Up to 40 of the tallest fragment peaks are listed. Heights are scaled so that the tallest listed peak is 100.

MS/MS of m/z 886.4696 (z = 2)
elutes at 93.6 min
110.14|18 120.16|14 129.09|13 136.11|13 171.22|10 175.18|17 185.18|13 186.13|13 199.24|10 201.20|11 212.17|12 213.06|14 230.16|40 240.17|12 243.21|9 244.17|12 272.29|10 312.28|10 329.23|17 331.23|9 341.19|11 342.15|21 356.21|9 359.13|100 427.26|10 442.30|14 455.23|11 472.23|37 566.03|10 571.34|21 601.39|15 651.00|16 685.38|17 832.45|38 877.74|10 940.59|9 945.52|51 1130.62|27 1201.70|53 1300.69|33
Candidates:
- DNEIVAK[Carbamidomethyl]LFNELGPR [highly likely]
Mods: carbamidomethylation on K7
Elemental formula: C78H126N22O25
Explained intensity: 81%
Cleavages seen: 12 of 14
Precursor neutral mass: 1770.925 Da
Ion assignments: y1+ +R at 175.18; y2+ +P at 272.29; y3+ +G at 329.23; y4+ +L at 442.30; y6+ +NE at 685.38; y7+ +F at 832.45; y8+ +L at 945.52; y9+ +K[Carbamidomethyl] at 1130.62; y9++ at 566.03; y10+ +A at 1201.70; y11+ +V at 1300.69; y11++ at 651.00; b2+ +DN at 230.16; b3+ +E at 359.13; b4+ +I at 472.23; b8+ at 940.59; y3-NH3+ at 312.28; b2-H2O+ at 212.17; b2-NH3+ at 213.06; b3-H2O+ at 341.19; b3-NH3+ at 342.15; b4-NH3+ at 455.23; a3+ at 331.23; y5+ or b5+ at 571.34; y10++ or b10++ at 601.39; prec-H2O++ at 877.74; immonium F at 120.16

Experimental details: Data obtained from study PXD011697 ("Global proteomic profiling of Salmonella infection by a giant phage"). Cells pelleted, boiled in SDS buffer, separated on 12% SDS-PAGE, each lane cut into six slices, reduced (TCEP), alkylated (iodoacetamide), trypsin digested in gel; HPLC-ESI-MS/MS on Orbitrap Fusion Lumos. Experimental condition: organism: Salmonella enterica serovar Typhimurium; material: cells; medium: M9CA medium with glucose. Digest: trypsin. Acquisition was done on Orbitrap Fusion Lumos. Fragment m/z values are accurate only to about 0.5.